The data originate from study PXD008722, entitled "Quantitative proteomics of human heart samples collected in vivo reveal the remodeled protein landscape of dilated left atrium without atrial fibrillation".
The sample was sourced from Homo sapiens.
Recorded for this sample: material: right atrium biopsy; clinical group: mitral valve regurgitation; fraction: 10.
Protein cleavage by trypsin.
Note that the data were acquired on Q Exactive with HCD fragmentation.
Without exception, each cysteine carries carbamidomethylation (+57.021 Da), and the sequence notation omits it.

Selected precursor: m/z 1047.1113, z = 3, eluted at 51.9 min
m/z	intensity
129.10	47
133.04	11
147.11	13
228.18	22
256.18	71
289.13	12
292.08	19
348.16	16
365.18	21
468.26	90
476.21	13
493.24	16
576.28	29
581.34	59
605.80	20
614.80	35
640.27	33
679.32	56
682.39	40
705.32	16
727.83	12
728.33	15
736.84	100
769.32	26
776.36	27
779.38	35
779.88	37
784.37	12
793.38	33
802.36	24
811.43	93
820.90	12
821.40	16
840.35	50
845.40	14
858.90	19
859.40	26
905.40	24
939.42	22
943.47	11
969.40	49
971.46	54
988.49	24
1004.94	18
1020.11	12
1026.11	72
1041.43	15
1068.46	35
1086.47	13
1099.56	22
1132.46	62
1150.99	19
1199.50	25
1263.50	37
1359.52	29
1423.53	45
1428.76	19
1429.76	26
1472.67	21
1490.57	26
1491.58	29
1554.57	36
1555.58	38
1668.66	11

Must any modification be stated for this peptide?
Yes. Modification(s): oxidation on M21 and dioxidation on W23.

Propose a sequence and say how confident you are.
* RVPDITECKEEDIMCMYEAEM[Oxidation]QW[Dioxidation]K, 90%

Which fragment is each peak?
y1-18 = 129.10; immonium C(cam) = 133.04; y1 = 147.11; a2 = 228.18; b2 = 256.18; internal CK = 289.13; internal MC = 292.08; y2-17 = 348.16; y2 = 365.18; b4 = 468.26; y3-17 = 476.21; y3 = 493.24; y4-64 = 576.28; b5 = 581.34; b10-18^2 = 605.80; b10^2 = 614.80; y4 = 640.27; b11^2 = 679.32; b6 = 682.39; y5-64 = 705.32; b12-18^2 = 727.83; b12-17^2 = 728.33; b12^2 = 736.84; y5 = 769.32; y6-64 = 776.36; b13-18^2 = 784.37; b13^2 = 793.38; b7 = 811.43; y6 = 840.35; b14^2 = 858.90; b14^2 iso1 = 859.40; y7-64 = 905.40; a8 = 943.47; y7 = 969.40; b8 = 971.46; parent-17^3 = 1041.43; y8-64 = 1068.46; b9 = 1099.56; y8 = 1132.46; y9-64 = 1199.50; y9 = 1263.50; y10-64 = 1359.52; y10 = 1423.53; b12 = 1472.67; y11-64 = 1490.57; y11-64 iso1 = 1491.58; y11 = 1554.57; y11 iso1 = 1555.58